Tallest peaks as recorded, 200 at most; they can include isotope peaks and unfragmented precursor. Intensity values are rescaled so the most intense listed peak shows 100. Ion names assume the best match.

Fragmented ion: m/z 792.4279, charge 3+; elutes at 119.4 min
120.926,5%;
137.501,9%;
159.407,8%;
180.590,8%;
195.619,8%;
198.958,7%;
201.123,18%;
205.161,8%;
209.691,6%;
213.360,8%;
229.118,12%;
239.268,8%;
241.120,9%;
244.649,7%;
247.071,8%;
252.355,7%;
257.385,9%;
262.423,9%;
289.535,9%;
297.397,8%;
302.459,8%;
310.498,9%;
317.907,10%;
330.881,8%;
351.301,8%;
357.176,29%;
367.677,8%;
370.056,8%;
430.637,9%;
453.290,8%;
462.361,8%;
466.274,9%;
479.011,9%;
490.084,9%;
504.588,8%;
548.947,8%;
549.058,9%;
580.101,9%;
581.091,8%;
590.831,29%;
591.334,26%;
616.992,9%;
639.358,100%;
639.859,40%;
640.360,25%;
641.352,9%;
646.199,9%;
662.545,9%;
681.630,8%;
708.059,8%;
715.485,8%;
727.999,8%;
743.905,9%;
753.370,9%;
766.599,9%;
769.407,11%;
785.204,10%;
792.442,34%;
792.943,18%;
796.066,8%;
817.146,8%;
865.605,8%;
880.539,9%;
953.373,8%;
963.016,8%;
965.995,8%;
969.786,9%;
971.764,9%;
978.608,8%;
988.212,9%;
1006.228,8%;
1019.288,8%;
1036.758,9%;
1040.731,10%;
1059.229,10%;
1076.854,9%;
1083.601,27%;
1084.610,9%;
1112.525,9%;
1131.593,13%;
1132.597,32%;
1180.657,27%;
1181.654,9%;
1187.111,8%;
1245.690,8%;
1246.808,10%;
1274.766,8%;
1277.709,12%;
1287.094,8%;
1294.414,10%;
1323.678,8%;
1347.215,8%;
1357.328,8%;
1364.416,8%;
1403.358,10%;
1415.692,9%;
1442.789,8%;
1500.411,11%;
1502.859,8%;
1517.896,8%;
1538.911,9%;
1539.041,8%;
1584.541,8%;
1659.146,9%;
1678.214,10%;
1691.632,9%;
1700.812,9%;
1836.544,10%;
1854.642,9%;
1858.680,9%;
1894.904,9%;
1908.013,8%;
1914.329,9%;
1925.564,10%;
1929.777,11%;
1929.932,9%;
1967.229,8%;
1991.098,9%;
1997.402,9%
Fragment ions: {"1083.601": "y_11", "1180.657": "y_12", "590.831": "y_12^2+", "1277.709": "y_13", "639.358": "y_13^2+", "229.118": "b_2", "357.176": "b_3", "769.407": "b_7", "201.123": "a_2", "591.334": "y_12^2+ isotope", "639.859": "y_13^2+ isotope", "640.360": "y_13^2+ 2nd isotope", "1084.610": "y_11 isotope", "1181.654": "y_12 isotope"}
What it could be:
- DLQLGELLDTPPPGVDEAIAIAK | 90%
Modified residues: none | Chemical formula: C106H175N25O36 | Precursor mass error: -0.5 ppm | Share of listed intensity explained: 28% | Bonds covered: 6 of 22 | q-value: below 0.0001 | Order not fixed by the main ion series: D1-L2, L4-L7, L8-T10, P13-K23

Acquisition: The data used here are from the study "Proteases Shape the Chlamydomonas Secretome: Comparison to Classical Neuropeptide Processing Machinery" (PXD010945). The biological source of the sample is Chlamydomonas reinhardtii. Sample conditions: material: soluble secretome of mating gametes; extract: SDS-PAGE gel slice, tryptic digest. The proteins were cleaved with trypsin. Recorded on Orbitrap Fusion.